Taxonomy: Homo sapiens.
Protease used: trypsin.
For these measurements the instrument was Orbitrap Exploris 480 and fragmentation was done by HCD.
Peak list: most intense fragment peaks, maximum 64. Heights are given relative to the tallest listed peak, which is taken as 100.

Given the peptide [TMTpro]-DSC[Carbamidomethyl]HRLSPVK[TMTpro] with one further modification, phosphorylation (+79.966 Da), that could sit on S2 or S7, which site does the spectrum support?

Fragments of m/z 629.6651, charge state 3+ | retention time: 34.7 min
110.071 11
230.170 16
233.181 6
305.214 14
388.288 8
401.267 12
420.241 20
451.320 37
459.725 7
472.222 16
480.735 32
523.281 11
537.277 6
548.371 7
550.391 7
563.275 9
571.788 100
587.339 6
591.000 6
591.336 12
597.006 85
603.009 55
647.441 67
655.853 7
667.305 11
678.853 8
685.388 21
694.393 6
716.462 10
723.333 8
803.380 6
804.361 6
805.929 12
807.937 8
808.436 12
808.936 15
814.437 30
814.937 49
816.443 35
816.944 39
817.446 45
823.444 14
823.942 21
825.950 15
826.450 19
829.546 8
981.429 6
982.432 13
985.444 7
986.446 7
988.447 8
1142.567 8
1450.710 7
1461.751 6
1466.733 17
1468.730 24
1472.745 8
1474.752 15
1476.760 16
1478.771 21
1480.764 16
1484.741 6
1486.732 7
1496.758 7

Checked against b5++ at 480.735, b3+ at 667.305 and y4+ at 814.437: S7 fits, no fit for S2. Assigned site S7: [TMTpro]-DSC[Carbamidomethyl]HRLS[Phospho]PVK[TMTpro].

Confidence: 99%
Ions assigned: 451.320 = y1+, 550.391 = y2+, 647.441 = y3+, 814.437 = y4+, 420.241 = b1+, 667.305 = b3+, 804.361 = b4+, 480.735 = b5++, 537.277 = b6++, 716.462 = y4-H3PO4+, 829.546 = y5-H3PO4+, 1450.710 = y9-NH3+, 685.388 = y9-H3PO4++, 472.222 = b5-NH3++, 1142.567 = b7-H3PO4+, 571.788 = b7-H3PO4++, 597.006 = precursor-H3PO4+++, 110.071 = imm(H), 305.214 = cleaved tag